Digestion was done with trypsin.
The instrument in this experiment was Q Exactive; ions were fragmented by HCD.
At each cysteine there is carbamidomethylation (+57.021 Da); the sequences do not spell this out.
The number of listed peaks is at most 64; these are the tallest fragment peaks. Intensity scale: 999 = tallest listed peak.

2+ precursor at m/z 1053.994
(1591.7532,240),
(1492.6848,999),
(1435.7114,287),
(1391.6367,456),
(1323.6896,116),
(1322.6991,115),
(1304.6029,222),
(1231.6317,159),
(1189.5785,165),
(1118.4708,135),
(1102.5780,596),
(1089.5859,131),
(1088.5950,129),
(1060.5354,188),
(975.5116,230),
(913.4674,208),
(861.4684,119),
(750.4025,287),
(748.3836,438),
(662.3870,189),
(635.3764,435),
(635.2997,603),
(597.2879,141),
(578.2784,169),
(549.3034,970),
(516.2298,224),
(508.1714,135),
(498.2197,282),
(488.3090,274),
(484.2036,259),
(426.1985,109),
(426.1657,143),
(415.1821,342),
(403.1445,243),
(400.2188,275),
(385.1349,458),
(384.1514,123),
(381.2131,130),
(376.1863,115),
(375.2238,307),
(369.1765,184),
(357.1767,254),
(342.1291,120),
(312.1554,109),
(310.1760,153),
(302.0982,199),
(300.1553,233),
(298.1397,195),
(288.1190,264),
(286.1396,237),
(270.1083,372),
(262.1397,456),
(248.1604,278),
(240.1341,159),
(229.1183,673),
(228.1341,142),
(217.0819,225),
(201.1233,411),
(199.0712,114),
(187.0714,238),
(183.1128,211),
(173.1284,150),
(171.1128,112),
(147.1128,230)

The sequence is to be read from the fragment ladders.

Precursor m/z 1053.994, charge 2+, neutral mass 2105.973 Da.

Start at 19.018 (water plus a proton) and follow the y series from the C-terminus:
y1 147.1128: +128.0950 = K
y2 262.1397: +115.0269 = D
y3 375.2238: +113.0841 = L/I
y4 488.3090: +113.0852 = L/I
y5 635.3764: +147.0674 = F
y6 750.4025: +115.0261 = D
y7 913.4674: +163.0649 = Y
y8 1060.5354: +147.0680 = F
y9 1189.5785: +129.0431 = E
y10 1304.6029: +115.0244 = D
y11 1391.6367: +87.0338 = S
y12 1492.6848: +101.0481 = T
y13 1591.7532: +99.0684 = V
Remainder from the last y ion to MH+: 515.23 = a stretch that the mass alone does not identify

Stepping through the b ions from the N-terminus, beginning from a proton (1.007):
b2 229.1183: +228.1110 = a gap, perhaps D + L/I, or E + V, or M + P
b3 300.1553: +71.0370 = A
b4 415.1821: +115.0268 = D
b5 516.2298: +101.0477 = T

Reading, N- to C-terminus: <gap 228.1110>ADTVTSDEFYDFLLDK (unresolved stretches are given as masses). Read L as L or I.

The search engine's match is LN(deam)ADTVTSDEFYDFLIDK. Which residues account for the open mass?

- LN(deam): calculated 228.111, observed 228.1110
Its calculated mass is 2105.968 Da, and the precursor gives 2105.973.

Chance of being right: 98%
Peaks accounted for:
147.1128 → y1
187.0714 → internal-N(deam)A
199.0712 → internal-DT-18
201.1233 → a2
217.0819 → internal-DT
229.1183 → b2
262.1397 → y2
270.1083 → internal-ADT-18
288.1190 → internal-ADT
300.1553 → b3
302.0982 → internal-N(deam)AD
375.2238 → y3
376.1863 → internal-DFL
403.1445 → internal-N(deam)ADT
415.1821 → b4
426.1657 → internal-FYD
488.3090 → y4
498.2197 → b5-18
516.2298 → b5
597.2879 → b6-18
635.3764 → y5
750.4025 → y6
913.4674 → y7
1060.5354 → y8
1189.5785 → y9
1304.6029 → y10
1391.6367 → y11
1492.6848 → y12
1591.7532 → y13